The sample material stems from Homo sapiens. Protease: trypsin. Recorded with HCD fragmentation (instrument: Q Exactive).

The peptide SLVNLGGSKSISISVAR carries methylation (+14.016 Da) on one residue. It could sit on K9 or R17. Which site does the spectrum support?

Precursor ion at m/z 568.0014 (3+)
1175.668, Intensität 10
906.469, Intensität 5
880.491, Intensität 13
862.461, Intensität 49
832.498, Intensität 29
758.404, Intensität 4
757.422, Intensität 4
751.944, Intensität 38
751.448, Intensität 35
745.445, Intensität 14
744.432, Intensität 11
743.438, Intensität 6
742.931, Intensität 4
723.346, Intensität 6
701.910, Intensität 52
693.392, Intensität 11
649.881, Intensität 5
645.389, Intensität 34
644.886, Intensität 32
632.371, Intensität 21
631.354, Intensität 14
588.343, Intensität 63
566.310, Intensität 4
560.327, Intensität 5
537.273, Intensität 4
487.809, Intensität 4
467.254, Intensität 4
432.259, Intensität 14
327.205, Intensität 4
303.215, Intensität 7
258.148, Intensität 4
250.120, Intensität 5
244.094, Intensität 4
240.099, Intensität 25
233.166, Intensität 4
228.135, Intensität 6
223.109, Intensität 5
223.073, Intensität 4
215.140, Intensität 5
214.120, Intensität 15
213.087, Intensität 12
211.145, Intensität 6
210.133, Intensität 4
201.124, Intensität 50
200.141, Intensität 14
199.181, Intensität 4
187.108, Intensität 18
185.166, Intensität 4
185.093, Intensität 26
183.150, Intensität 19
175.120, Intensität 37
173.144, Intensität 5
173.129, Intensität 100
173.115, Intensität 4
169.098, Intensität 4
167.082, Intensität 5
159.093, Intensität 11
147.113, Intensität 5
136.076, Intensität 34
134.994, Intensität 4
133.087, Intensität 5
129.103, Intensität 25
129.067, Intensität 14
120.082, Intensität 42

Localization to K9 is in line with y1 at 175.120, y6 at 632.371 and y8 at 832.498; localization to R17 is not. The modification is on K9: SLVNLGGSK(me)SISISVAR.

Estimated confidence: 90%
Interpreted peaks:
y1: 175.120
y3++: 173.115
y4: 432.259
y6: 632.371
y7: 745.445
y8: 832.498
y9++: 487.809
y12: 1175.668
y12++: 588.343
y13++: 644.886
y14++: 701.910
y15++: 751.448
b2: 201.124
y14-NH3++: 693.392
y15-NH3++: 742.931
a2: 173.129
int SV-H2O: 169.098
int SV: 187.108
int NL-CO: 200.141
int VN: 214.120
int NL: 228.135
int SVA: 258.148
int LVN: 327.205
y13++ isotope: 645.389
y15-NH3++ isotope: 743.438
y15++ isotope: 751.944